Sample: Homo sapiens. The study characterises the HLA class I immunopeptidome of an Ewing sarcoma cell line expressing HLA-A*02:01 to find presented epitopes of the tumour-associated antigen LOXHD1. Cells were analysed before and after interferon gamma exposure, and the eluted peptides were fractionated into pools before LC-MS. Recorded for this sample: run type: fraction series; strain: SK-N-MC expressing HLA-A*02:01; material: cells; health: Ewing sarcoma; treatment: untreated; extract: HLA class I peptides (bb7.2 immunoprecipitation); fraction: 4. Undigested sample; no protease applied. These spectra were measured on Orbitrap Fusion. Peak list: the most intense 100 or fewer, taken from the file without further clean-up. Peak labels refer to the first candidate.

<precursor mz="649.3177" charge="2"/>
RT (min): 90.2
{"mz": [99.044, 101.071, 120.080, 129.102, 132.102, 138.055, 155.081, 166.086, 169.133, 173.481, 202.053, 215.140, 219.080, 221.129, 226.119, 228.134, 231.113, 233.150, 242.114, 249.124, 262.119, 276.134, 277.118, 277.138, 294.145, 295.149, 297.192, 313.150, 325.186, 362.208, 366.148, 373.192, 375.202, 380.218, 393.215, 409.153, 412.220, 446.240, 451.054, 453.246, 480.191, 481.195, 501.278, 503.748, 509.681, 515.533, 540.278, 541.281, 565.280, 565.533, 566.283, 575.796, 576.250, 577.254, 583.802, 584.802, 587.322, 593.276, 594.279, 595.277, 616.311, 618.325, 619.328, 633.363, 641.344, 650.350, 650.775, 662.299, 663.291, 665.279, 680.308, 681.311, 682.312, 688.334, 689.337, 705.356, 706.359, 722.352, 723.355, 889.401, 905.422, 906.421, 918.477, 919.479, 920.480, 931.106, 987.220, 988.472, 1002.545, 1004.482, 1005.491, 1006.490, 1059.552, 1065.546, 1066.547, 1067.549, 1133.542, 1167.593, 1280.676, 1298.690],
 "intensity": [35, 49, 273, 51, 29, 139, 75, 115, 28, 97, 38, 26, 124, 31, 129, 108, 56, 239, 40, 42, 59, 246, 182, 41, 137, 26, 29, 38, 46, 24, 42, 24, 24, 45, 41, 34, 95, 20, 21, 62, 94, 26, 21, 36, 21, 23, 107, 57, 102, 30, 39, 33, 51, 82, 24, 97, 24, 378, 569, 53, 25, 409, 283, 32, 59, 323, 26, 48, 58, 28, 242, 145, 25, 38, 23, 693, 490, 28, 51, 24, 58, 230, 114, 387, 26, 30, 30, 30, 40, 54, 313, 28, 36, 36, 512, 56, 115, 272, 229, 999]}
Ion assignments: 166.086 [y1 +F]; 294.145 [y2 +Q]; 393.215 [y3 +V]; 618.325 [y6 +PGA]; 705.356 [y7 +S]; 219.080 [b2 +AM(+15.99)]; 366.148 [b3 +F]; 480.191 [b4 +N]; 593.276 [b5 +I]; 680.308 [b6 +S]; 905.422 [b9 +PGA]; 1004.482 [b10 +V]; 276.134 [y2-H2O]; 277.118 [y2-NH3]; 375.202 [y3-H2O]; 446.240 [y4-H2O]; 688.334 [y7-NH3]; 155.081 [b2-CH4SO]; 576.250 [b5-NH3]; 616.311 [b6-CH4SO]; 662.299 [b6-H2O]; 565.280 [a5]; 226.119 [internal PGA]; 228.134 [internal GAV]; 242.114 [internal SPG]; 313.150 [internal SPGA]; 325.186 [internal PGAV]; 409.153 [internal M(+15.99)FN]; 412.220 [internal NISP]; 453.246 [internal PGAVQ]; 101.071 [immonium Q]; 120.080 [immonium F]; 277.138 [y2-H2O isotope]; 295.149 [y2 isotope]; 481.195 [b4 isotope]; 566.283 [a5 isotope]; 619.328 [y6 isotope]; 681.311 [b6 isotope]; 682.312 [b6 2nd isotope]; 689.337 [y7-NH3 isotope]; 706.359 [y7 isotope]
Leading candidate: AM(+15.99)FNISPGAVQF
Conf.: confident
Not ruled out: none
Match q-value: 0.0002 | Protein's organism: Homo sapiens | Precursor neutral mass: 1296.621 Da
Probable second peptide in the scan: KIFEM(+15.99)GPVFTL/2 at m/z 649.35, with 132.102 [y1]; 233.150 [y2]; 380.218 [y3]; 633.363 [y6]; 722.352 [b6]; 918.477 [b8]; 1065.546 [b9]